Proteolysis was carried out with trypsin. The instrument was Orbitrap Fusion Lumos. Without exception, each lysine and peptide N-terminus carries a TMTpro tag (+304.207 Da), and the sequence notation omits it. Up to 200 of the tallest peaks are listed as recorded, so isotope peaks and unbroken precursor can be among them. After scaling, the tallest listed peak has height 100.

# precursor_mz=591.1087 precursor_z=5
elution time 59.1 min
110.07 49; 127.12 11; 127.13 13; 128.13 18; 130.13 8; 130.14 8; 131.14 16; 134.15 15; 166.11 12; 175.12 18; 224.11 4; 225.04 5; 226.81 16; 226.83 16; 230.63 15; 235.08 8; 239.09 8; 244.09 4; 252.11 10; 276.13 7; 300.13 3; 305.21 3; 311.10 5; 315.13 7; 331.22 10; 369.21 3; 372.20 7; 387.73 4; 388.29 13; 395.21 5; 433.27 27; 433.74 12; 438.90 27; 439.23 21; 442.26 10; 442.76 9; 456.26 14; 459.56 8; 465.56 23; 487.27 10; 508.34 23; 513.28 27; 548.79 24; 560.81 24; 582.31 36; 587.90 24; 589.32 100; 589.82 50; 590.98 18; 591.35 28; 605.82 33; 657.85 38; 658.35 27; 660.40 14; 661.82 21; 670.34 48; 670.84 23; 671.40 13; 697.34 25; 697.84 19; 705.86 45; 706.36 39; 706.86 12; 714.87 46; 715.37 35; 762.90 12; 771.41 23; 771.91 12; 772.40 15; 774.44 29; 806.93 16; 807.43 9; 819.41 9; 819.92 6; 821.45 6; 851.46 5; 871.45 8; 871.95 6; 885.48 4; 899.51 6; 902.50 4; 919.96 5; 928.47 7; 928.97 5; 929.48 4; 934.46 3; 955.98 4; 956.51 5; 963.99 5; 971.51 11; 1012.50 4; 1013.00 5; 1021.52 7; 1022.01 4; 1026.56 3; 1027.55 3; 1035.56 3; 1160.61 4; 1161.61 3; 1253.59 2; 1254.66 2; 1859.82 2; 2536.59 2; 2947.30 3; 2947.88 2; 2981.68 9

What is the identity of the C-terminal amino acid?
The residue is arginine (R).

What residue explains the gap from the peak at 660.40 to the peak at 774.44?
Gap: 114.04 | Match: asparagine (N) | Residue mass: 114.04

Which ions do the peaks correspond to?
y10 2+ 589.32, y10 2+ isotope 589.82, Imm-H 110.07, b9 2+ 670.34, y12 2+ 714.87, b10 2+ 705.86, b10 2+ isotope 706.36, y11 2+ 657.85, y12 2+ isotope 715.37, b8 2+ 605.82, b4 774.44, b1 433.27, b6 2+ 513.28, y11 2+ isotope 658.35, y11 3+ 438.90, b10-NH3 2+ 697.34, b7 2+ 548.79, y9 2+ 560.81, b9 2+ isotope 670.84, y13 2+ 771.41, b9-NH3 2+ 661.82, y11 3+ isotope 439.23, b10-NH3 2+ isotope 697.84, tag reporter 128.13, y1 175.12, y14 2+ 806.93, tag reporter 131.14, y3 2+ 230.63, tag reporter 134.15, b3 660.40, b5 2+ 456.26, tag reporter 127.13, y2 2+ 166.11, y13 2+ isotope 771.91, b10 2+ 2nd isotope 706.86, y13-NH3 2+ 762.90, tag reporter 127.12, int NH 252.11, y2 331.22, y8 2+ 487.27, y14 2+ isotope 807.43, b12 2+ 819.41, tag reporter 130.13, y15 2+ 871.45, tag reporter 130.14, y16 2+ 928.47, int GFA 276.13, int ANE 315.13, y15 2+ isotope 871.95, b12 2+ isotope 819.92, y8-NH3 956.51, y16-NH3 2+ 919.96, y17 2+ 963.99, y18-NH3 2+ isotope 1013.00, y16 2+ isotope 928.97, y6 2+ 395.21, y10-NH3 1160.61, y7 902.50, y18-NH3 2+ 1012.50, y7-NH3 885.48, int NE 244.09, int NH-CO 224.11, y10-NH3 isotope 1161.61, tag ion 305.21, int NAN 300.13

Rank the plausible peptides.
QINNHNANEAINHGFALVTEERR
How sure: confident

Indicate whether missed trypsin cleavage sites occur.
The missed-cleavage count is 1, with no cut after R22.

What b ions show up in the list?
b1, b3, b4, b5, b6, b7, b8, b9, b10 and b12.